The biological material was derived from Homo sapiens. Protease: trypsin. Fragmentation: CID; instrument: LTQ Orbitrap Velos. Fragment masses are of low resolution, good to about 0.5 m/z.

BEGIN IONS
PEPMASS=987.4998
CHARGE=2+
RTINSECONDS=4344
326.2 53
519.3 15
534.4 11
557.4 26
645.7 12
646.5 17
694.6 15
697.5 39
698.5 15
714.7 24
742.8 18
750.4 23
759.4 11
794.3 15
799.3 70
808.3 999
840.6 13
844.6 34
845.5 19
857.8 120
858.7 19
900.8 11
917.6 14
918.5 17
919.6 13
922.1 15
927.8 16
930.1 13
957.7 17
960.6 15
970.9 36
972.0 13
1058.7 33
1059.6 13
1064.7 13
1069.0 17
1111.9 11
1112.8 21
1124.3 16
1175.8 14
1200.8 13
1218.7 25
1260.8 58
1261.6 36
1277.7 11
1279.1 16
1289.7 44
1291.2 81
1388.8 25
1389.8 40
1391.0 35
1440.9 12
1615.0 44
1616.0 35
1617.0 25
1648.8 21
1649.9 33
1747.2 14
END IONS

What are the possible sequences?
LFVPQESDTLFYHAPPL
Confidence in the match: near certain
Other candidates: nothing close

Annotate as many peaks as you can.
y14^2+ 808.3, y15^2+ 857.8, y3 326.2, y14 1615.0, y12 1389.8, y14 13C 1616.0, y12 13C 1391.0, y7 844.6, y9 1058.7, a5 557.4, b6 714.7, y13-18^2+ 750.4, b10-18 1112.8, b14 1648.8, y7 13C 845.5, y9 13C 1059.6

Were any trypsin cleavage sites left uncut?
None present.

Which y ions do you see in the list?
y3, y7, y9, y12, y14 and y15.

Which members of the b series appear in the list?
b6 and b14.